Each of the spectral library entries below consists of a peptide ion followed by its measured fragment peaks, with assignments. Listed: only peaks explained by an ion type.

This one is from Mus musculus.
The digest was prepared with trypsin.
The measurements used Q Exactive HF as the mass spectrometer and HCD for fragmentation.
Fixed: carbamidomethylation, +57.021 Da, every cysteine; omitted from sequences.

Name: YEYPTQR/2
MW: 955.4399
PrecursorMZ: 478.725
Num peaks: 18
136.075 100 Y immonium
158.092 3 y1-NH3
171.112 2 internal-PT-CO
175.119 20 y1
199.107 3 internal-PT
251.142 9 y4(2+)
265.118 49 a2
286.149 4 y2-NH3
293.112 24 b2
303.177 3 y2
387.197 2 y3-NH3
404.224 8 y3
484.251 7 y4-NH3
501.277 51 y4
647.312 3 y5-NH3
664.339 41 y5
775.369 4 y6-H2O
793.382 11 y6
Probability: 0.99

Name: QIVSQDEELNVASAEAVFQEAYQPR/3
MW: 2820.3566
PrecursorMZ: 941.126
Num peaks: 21
120.081 71 F immonium
136.076 24 Y immonium
175.119 79 y1
214.156 29 a2
242.149 43 b2
258.144 20 internal-VAS
272.171 100 y2
357.176 19 internal-ELN
359.155 24 internal-ASAE
400.228 26 y3
563.290 28 y4
634.328 28 y5
763.366 28 y6
891.428 36 y7
929.413 19 b8
1038.501 76 y8
1137.568 35 y9
1138.544 22 b10-H2O
1156.543 27 b10
1208.605 28 y10
1337.639 20 y11
Probability: 0.99

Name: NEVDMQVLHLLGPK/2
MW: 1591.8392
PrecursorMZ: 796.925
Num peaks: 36
127.086 3 internal-GP-CO
129.102 11 y1-H2O
130.086 6 y1-NH3
147.113 11 y1
155.081 3 internal-GP
187.107 5 internal-VD-CO
215.102 7 internal-VD
216.097 53 a2
226.081 23 b2-H2O
227.066 5 b2-NH3
228.133 5 internal-QV
244.092 100 b2
244.165 12 y2
251.149 7 internal-LH
260.105 6 internal-MQ
301.186 32 y3
325.149 2 b3-H2O
326.133 9 b3-NH3
343.159 28 b3
350.218 3 internal-VLH
364.233 11 internal-LHL
375.131 6 internal-DMQ
414.270 19 y4
441.163 4 b4-NH3
458.186 20 b4
474.201 7 internal-VDMQ
527.353 15 y5
664.410 26 y6
777.495 34 y7
876.565 26 y8
1004.620 20 y9
1066.504 3 b9
1135.665 14 y10
1179.590 5 b10
1250.688 33 y11
1349.762 14 y12
Probability: 0.99

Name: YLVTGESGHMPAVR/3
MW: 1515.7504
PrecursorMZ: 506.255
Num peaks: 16
136.075 100 Y immonium
158.092 7 y1-NH3
175.118 31 y1
249.159 49 a2
257.160 3 y2-NH3
277.154 14 b2
282.119 4 internal-SGH
427.716 5 y8(2+)
442.276 38 y4
520.748 6 y10(2+)
573.317 20 y5
710.373 8 y6
767.394 9 y7
854.427 15 y8
1040.490 11 y10
1141.533 7 y11
Probability: 0.99

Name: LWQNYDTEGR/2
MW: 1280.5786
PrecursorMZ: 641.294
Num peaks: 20
136.075 41 Y immonium
158.092 8 y1-NH3
159.091 58 W immonium
175.119 45 y1
215.116 5 y2-NH3
217.081 7 internal-DT
232.140 35 y2
272.175 64 a2
300.171 32 b2
315.143 9 internal-WQ
462.230 48 y4
482.708 12 y8-H2O(2+)
577.256 33 y5
740.321 28 y6
837.334 11 y7-NH3
854.361 81 y7
964.415 22 y8-H2O
965.395 67 y8-NH3
982.419 100 y8
1168.491 10 y9
Probability: 0.99